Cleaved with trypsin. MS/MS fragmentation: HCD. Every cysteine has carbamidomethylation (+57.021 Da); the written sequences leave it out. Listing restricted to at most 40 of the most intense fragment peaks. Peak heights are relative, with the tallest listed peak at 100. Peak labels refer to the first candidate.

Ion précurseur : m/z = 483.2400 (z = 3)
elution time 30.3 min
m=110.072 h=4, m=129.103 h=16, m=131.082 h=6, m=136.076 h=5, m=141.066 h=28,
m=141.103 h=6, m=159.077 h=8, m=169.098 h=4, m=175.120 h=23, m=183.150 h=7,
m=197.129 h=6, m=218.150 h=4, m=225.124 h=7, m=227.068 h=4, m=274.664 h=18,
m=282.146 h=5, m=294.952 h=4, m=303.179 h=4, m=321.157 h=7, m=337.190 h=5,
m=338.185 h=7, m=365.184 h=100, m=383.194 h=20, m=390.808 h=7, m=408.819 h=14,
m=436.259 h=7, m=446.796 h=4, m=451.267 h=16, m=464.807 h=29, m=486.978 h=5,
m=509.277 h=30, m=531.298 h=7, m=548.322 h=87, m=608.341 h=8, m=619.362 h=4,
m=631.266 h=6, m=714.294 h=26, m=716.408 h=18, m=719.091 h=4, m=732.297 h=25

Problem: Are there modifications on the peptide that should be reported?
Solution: None to report.

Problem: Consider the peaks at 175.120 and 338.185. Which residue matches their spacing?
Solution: The observed gap, 163.065, agrees with the residue mass of tyrosine (Y), 163.063.

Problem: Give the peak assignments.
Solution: 136.076: immonium Y, 141.103: internal PA-CO, 169.098: internal PA, 175.120: y1, 274.664: y4²⁺, 321.157: y2-NH3, 338.185: y2, 451.267: y3, 531.298: y4-NH3, 548.322: y4, 619.362: y5, 631.266: b5, 714.294: b6-H2O, 716.408: y6, 732.297: b6

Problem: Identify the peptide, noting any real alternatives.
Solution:
#1 KDEEETPAPIYR, 0.99

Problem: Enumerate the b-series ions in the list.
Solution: b5 and b6.

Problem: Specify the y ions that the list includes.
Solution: y1, y2, y3, y4, y5 and y6.

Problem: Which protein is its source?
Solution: E3 ubiquitin-protein ligase HERC2 (HERC2, O95714), residues 82 to 93.